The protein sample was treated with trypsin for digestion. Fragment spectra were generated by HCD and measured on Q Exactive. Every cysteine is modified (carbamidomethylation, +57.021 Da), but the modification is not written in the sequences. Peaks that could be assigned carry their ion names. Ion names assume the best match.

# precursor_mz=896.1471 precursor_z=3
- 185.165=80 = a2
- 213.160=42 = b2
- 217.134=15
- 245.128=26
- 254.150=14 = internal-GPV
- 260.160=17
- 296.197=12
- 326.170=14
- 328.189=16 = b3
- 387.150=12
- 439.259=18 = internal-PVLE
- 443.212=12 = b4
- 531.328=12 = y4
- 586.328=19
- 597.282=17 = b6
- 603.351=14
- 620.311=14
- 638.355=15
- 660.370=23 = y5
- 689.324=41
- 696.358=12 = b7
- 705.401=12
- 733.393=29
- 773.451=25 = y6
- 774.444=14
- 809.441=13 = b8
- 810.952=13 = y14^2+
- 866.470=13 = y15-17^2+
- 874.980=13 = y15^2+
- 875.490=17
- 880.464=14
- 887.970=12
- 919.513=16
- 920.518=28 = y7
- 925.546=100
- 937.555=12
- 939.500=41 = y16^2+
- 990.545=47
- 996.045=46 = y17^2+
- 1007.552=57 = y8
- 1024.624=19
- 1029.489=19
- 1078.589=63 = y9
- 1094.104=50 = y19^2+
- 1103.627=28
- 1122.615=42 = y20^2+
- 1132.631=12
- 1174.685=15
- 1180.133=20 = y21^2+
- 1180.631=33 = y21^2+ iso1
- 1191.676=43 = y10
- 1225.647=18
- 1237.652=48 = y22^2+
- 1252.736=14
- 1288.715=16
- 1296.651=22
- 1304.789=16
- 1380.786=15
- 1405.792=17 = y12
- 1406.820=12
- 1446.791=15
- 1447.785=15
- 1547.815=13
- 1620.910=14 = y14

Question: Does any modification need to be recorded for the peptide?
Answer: Modifications to report: none.

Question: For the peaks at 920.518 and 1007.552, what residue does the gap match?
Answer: Peak-to-peak difference 87.034; matches serine (S), residue mass 87.032.

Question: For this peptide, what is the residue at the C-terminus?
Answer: Arginine, written R.

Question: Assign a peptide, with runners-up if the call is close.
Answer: VLDDGPVLEQSQTLLASFLEDIKR (99%)

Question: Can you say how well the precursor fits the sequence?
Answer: The deviation from the calculated m/z of 896.1481 is -1.1 ppm.

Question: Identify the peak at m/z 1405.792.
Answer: m/z 1405.792 represents y12, namely the last 12 residues (TLLASFLEDIKR), charge 1+.

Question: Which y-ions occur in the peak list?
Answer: y4, y5, y6, y7, y8, y9, y10, y12, y14, y15, y16, y17, y19, y20, y21 and y22.

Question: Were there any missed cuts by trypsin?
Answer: Missed cleavage count: 1; located after K23.